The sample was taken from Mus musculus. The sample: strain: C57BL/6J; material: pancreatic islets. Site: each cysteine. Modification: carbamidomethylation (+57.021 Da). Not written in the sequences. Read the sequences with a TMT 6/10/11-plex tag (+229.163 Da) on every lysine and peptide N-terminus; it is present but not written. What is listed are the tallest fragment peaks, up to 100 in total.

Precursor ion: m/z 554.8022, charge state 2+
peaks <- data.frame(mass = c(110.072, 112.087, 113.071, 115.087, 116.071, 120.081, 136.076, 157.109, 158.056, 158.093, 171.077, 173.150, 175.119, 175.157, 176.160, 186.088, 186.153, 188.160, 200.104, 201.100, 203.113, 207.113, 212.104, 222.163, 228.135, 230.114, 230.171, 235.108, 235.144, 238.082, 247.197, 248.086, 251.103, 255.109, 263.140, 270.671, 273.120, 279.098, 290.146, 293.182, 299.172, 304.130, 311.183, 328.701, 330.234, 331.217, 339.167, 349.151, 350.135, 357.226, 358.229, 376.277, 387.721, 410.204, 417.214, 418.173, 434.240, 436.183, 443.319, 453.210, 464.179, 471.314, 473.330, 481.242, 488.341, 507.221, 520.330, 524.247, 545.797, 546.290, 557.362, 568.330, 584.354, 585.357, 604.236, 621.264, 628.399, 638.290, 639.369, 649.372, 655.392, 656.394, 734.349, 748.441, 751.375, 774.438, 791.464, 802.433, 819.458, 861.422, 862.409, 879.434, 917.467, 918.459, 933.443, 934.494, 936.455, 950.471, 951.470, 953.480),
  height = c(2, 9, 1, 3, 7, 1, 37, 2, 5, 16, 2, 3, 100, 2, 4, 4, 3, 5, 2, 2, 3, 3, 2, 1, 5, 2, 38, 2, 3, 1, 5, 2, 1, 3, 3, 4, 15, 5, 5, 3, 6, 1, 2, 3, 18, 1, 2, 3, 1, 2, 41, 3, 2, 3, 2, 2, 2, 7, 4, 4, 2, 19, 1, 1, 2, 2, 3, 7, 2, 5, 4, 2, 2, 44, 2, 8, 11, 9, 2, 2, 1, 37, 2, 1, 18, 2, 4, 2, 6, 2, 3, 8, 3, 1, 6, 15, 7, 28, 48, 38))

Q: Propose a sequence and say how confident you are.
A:
- QLNAYN[+0.9840]R (0.99)

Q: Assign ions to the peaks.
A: 112.087 = immonium R-NH3, 136.076 = immonium Y, 157.109 = y1-H2O, 158.093 = y1-NH3, 175.119 = y1, 186.088 = int NA, 207.113 = int AY-CO, 228.135 = int LN, 230.171 = intact tag, 235.108 = int AY, 251.103 = int YN[+0.9840]-CO, 273.120 = y2-NH3, 279.098 = int YN[+0.9840], 290.146 = y2, 299.172 = int LNA, 330.234 = a1, 349.151 = int NAY, 350.135 = int AYN[+0.9840], 358.229 = b1, 436.183 = y3-NH3, 443.319 = a2, 453.210 = y3, 464.179 = int NAYN[+0.9840], 471.314 = b2, 507.221 = y4-NH3, 524.247 = y4, 545.797 = precursor-H2O++, 546.290 = precursor-NH3++, 557.362 = a3, 568.330 = b3-NH3, 585.357 = b3, 621.264 = y5-NH3, 628.399 = a4, 638.290 = y5, 639.369 = b4-NH3, 656.394 = b4, 734.349 = y6-NH3, 751.375 = y6, 791.464 = a5, 802.433 = b5-NH3, 819.458 = b5, 917.467 = b6-NH3, 918.459 = b6-NH3 13C, 934.494 = b6

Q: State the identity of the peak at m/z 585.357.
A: The m/z 585.357 peak is b3, meaning the first 3 residues (QLN), charge 1+.

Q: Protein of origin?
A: Endothelial protein C receptor (Procr, Q64695), residues 171 to 177.